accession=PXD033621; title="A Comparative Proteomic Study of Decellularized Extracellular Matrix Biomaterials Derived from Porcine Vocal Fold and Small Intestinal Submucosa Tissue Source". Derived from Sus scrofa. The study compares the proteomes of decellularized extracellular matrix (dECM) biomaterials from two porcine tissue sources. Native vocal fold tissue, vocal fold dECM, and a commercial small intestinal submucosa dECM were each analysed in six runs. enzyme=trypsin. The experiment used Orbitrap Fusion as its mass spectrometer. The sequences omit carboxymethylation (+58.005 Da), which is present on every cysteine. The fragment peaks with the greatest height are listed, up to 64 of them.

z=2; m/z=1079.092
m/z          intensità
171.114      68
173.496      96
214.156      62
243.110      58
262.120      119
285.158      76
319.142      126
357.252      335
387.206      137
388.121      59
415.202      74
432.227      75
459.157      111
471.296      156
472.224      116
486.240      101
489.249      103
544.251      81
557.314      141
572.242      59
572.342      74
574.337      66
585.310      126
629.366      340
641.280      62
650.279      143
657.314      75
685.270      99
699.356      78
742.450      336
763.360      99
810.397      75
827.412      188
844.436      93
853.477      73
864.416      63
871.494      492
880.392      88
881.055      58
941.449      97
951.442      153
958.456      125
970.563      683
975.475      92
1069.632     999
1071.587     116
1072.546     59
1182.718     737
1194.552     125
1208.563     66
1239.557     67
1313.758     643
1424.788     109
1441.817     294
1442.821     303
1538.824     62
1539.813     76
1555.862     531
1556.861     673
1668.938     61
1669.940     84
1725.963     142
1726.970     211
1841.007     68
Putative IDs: {"AVFNGLNQMIVVELGTNPLK": "99%"}
Calculated mass: 2156.1664 Da
Bonds covered: 15 of 19
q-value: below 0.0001
Residues the ladder does not order: A1-V2, F3-N4, P18-K20
Peak labels: 171.114: b2, 243.110: internal NQ, 262.120: internal FN, 285.158: internal NGL, 319.142: internal FNG, 357.252: y3, 415.202: b4-NH3, 432.227: b4, 471.296: y4, 472.224: b5-NH3, 489.249: b5, 572.342: y5, 585.310: b6-NH3, 629.366: y6, 699.356: b7-NH3, 742.450: y7, 827.412: b8-NH3, 844.436: b8, 853.477: y8-H2O, 871.494: y8, 958.456: b9-NH3, 970.563: y9, 975.475: b9, 1069.632: y10, 1182.718: y11, 1313.758: y12, 1424.788: y13-NH3, 1441.817: y13, 1442.821: y13 iso1, 1538.824: y14-NH3, 1555.862: y14, 1556.861: y14 iso1, 1668.938: y15, 1669.940: y15 iso1, 1725.963: y16, 1726.970: y16 iso1